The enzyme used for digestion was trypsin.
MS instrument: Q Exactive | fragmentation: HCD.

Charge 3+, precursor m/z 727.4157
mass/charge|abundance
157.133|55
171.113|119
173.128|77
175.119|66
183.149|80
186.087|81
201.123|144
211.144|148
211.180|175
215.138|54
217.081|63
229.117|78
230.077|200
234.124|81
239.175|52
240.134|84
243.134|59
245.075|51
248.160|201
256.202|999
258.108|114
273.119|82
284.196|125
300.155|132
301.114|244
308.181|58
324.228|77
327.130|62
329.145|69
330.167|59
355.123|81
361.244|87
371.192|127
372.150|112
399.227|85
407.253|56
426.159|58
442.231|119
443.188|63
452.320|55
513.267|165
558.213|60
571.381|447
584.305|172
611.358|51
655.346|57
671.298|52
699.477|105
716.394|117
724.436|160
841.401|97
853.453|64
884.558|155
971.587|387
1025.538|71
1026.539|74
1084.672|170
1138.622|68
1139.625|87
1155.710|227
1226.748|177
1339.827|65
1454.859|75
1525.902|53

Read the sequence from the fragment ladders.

The precursor at m/z 727.4157, charge 3+, has a neutral mass of 2179.225 Da.

y series, read from the C-terminus, starting from water plus a proton (19.018):
y2 248.160: +229.142 = a gap that fits K + T (order open)
y3 361.244: +113.084 = L/I
y5 571.381: +210.137 = a gap that fits L/I + P (order open)
y6 699.477: +128.096 = K
y8 884.558: +185.081 = a gap that fits A + N, or G + Q (order open)
y9 971.587: +87.029 = S
y10 1084.672: +113.085 = L/I
y11 1155.710: +71.038 = A
y12 1226.748: +71.038 = A
y13 1339.827: +113.079 = L/I
y14 1454.859: +115.032 = D
y15 1525.902: +71.043 = A
Step from the last y ion to MH+: 654.33 = residues not identified by this step

b ladder as read from the N-terminus, with a proton (1.007) as the base:
b1 171.113: +170.106 = L/I with the terminal +57.02
b2 284.196: +113.083 = L/I
b3 399.227: +115.031 = D
b4 513.267: +114.040 = N
b5 584.305: +71.038 = A
b6 655.346: +71.041 = A
b8 841.401: +186.055 = a gap that fits A + D, or E + G (order open)

Result: (cam)-LLDNAAADLAALS[185.081]K[210.137]L[229.142], incomplete where a mass is shown. Leu and Ile weigh the same, so both are written L.

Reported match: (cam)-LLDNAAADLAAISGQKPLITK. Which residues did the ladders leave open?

The gap of 185.081 is GQ, calculated 185.080.
The gap of 210.137 is PL, calculated 210.137.
The gap of 229.142 is TK, calculated 229.143.
Peptide mass: 2179.221 Da (calculated).

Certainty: 90%
Explained peaks:
b1: 171.113
int IS-CO: 173.128
int PL-CO: 183.149
int NA: 186.087
int IS: 201.123
int PL: 211.144
int IT: 215.138
int LD: 229.117
int DN: 230.077
y2: 248.160
a2: 256.202
int AAD: 258.108
int SGQ: 273.119
b2: 284.196
int ADL: 300.155
int DNA: 301.114
int PLI: 324.228
int AAAD: 329.145
y3: 361.244
int AADL: 371.192
int DNAA: 372.150
b3: 399.227
int KPLI: 452.320
b4: 513.267
y5: 571.381
b5: 584.305
b6: 655.346
y6: 699.477
b8: 841.401
y8: 884.558
y9: 971.587
y10: 1084.672
y11: 1155.710
y12: 1226.748
y13: 1339.827
y14: 1454.859
y15: 1525.902